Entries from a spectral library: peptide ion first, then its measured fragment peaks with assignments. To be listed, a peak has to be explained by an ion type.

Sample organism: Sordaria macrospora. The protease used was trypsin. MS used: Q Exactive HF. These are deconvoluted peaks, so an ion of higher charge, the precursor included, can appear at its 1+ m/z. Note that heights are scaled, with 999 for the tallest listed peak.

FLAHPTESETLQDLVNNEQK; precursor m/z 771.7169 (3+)
233.166 | 151 (a2)
258.145 | 109 (y2-17)
261.160 | 115 (b2)
275.172 | 118 (y2)
357.179 | 171 (y6-18^2)
386.206 | 144 (y3-18)
441.260 | 104 (a4)
469.257 | 302 (b4)
518.258 | 191 (y4)
615.272 | 180 (y5-17)
632.299 | 649 (y5)
714.342 | 160 (y6-17)
731.369 | 650 (y6)
796.394 | 221 (b7)
844.448 | 372 (y7)
865.417 | 88 (b8-18)
959.481 | 609 (y8)
994.465 | 113 (b9-18)
1070.511 | 442 (y9-17)
1087.539 | 251 (y9)
1095.514 | 999 (b10-18)
1113.522 | 776 (b10)
1226.607 | 135 (b11)
1469.690 | 218 (b13)
P(correct): 0.99

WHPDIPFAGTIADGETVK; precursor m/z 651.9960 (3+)
141.066 | 35 (int. GT-18)
147.113 | 110 (y1)
157.134 | 39 (int. IA-28)
159.077 | 43 (int. GT)
159.092 | 96 (W immonium)
173.129 | 40 (int. TV-28)
185.129 | 39 (int. IA)
187.072 | 33 (int. AD)
187.144 | 117 (int. TI-28)
197.129 | 35 (int. TI-18)
201.124 | 62 (int. TV)
212.104 | 66 (int. AGT-18)
213.088 | 234 (int. PD)
215.139 | 58 (int. TI)
217.134 | 110 (int. PF-28)
230.114 | 34 (int. AGT)
235.119 | 61 (int. HP)
244.094 | 41 (int. ADG)
245.130 | 75 (int. PF)
246.181 | 81 (y2)
296.152 | 60 (a2)
302.098 | 60 (int. DGE)
316.166 | 52 (int. PFA)
324.146 | 679 (b2)
326.171 | 128 (int. PDI)
347.229 | 100 (y3)
511.248 | 44 (b9^2)
533.294 | 340 (y5)
536.227 | 74 (b4)
552.767 | 41 (b10-18^2)
570.292 | 77 (int. PDIPF)
621.314 | 83 (a5)
648.322 | 261 (y6)
649.312 | 715 (b5)
701.356 | 44 (y7-18)
719.357 | 999 (y7)
746.362 | 259 (b6)
832.445 | 242 (y8)
865.433 | 40 (a7)
893.433 | 243 (b7)
895.428 | 33 (b17-18^2)
933.486 | 59 (y9)
964.463 | 241 (b8)
972.503 | 66 (y10-18)
973.479 | 54 (y10-17)
990.514 | 204 (y10)
1021.494 | 70 (b9)
1043.526 | 113 (y11-18)
1061.547 | 76 (y11)
1104.528 | 176 (b10-18)
1122.524 | 73 (b10)
1287.657 | 55 (y13-18)
P(correct): 0.99

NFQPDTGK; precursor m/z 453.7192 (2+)
70.066 | 75 (P immonium)
74.061 | 19 (T immonium)
84.045 | 171 (Q-17 immonium)
84.081 | 133 (K-17 immonium)
87.056 | 75 (a1)
88.040 | 562 (D immonium)
101.072 | 299 (Q immonium)
120.081 | 477 (F immonium)
129.103 | 229 (y1-18)
130.087 | 115 (y1-17)
147.113 | 167 (y1)
186.124 | 27 (y2-18)
204.135 | 163 (y2)
213.087 | 69 (int. PD)
234.124 | 883 (a2)
245.093 | 86 (b2-17)
262.119 | 224 (b2)
276.135 | 97 (int. FQ)
287.172 | 22 (y3-18)
314.161 | 60 (y6-18^2)
314.655 | 16 (y6-17^2)
371.157 | 67 (int. PDTG)
373.152 | 50 (b3-17)
390.175 | 138 (b3)
402.196 | 55 (y4-18)
420.212 | 112 (y4)
499.257 | 144 (y5-18)
517.263 | 999 (y5)
627.311 | 153 (y6-18)
628.295 | 439 (y6-17)
P(correct): 0.98

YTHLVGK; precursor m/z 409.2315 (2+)
86.097 | 454 (L/I immonium)
110.072 | 426 (H immonium)
129.103 | 617 (y1-18)
130.087 | 223 (y1-17)
136.076 | 999 (Y immonium)
147.113 | 321 (y1)
186.124 | 111 (y2-18)
204.135 | 325 (y2)
237.124 | 346 (a2)
265.119 | 160 (b2)
303.203 | 224 (y3)
350.220 | 77 (int. HLV)
352.198 | 163 (int. THL)
400.723 | 62 (p-17^2)
402.177 | 212 (b3)
416.287 | 252 (y4)
451.265 | 65 (int. THLV)
515.260 | 90 (b4)
553.347 | 912 (y5)
654.395 | 643 (y6)
817.458 | 526 (p)
P(correct): 0.99

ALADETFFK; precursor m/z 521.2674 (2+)
120.081 | 414 (F immonium)
129.103 | 144 (y1-18)
130.087 | 62 (y1-17)
147.113 | 119 (y1)
157.134 | 999 (a2)
185.129 | 412 (b2)
256.166 | 29 (b3)
294.182 | 188 (y2)
346.125 | 31 (int. DET)
417.164 | 52 (int. ADET)
441.249 | 107 (y3)
542.298 | 96 (y4)
653.326 | 28 (y5-18)
671.343 | 144 (y5)
786.368 | 258 (y6)
839.396 | 29 (y7-18)
857.406 | 893 (y7)
970.490 | 27 (y8)
P(correct): 0.99